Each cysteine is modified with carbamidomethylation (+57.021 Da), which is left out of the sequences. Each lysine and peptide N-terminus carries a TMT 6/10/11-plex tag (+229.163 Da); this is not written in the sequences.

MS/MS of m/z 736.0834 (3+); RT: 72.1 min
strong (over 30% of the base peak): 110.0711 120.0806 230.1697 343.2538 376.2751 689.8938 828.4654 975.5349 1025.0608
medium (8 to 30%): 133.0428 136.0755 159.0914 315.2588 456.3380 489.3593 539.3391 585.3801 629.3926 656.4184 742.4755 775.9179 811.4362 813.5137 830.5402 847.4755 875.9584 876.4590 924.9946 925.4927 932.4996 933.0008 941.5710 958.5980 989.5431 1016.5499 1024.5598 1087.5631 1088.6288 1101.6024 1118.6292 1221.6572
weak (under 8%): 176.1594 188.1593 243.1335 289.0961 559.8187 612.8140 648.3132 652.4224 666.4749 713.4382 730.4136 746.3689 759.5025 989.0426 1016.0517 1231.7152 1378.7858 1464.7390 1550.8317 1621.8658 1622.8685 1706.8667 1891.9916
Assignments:
120.0806	imm F
133.0428	imm C(cam)
230.1697	whole tag
243.1335	internal LE
289.0961	internal CQ
315.2588	a1
343.2538	b1
376.2751	y1
456.3380	b2
559.8187	y7^2
585.3801	b3
629.3926	y3-NH3
656.4184	b4
689.8938	y9^2
713.4382	b5
730.4136	precursor-NH3^3
742.4755	y4-NH3
759.5025	y4
775.9179	y11^2
811.4362	y12^2
813.5137	y5-NH3
828.4654	b6
830.5402	y5
875.9584	y13^2
876.4590	y13^2 iso1
932.4996	y14^2
933.0008	y14^2 iso1
941.5710	y6-NH3
958.5980	y6
975.5349	b7
1101.6024	y7-NH3
1118.6292	y7
1231.7152	y8
1378.7858	y9
1550.8317	y11
1621.8658	y12
1622.8685	y12 iso1
Interpretation: LLEAGDFICQALNRK
Probability: 99%
Molecular formula: C92[13C]8H166N24[15N]2O27S
Mass error: -2.8 ppm
Intensity explained: 67%
Backbone bonds with an ion: 12 of 14
Observed mass: 2205.228 Da

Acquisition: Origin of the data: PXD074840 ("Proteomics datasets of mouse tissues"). organism=Mus musculus. Sample details: strain: C57BL/6N; sex: male and female mixed in TMT set. Proteolysis was carried out with trypsin. Fragment spectra were generated by HCD and measured on Orbitrap Exploris 240.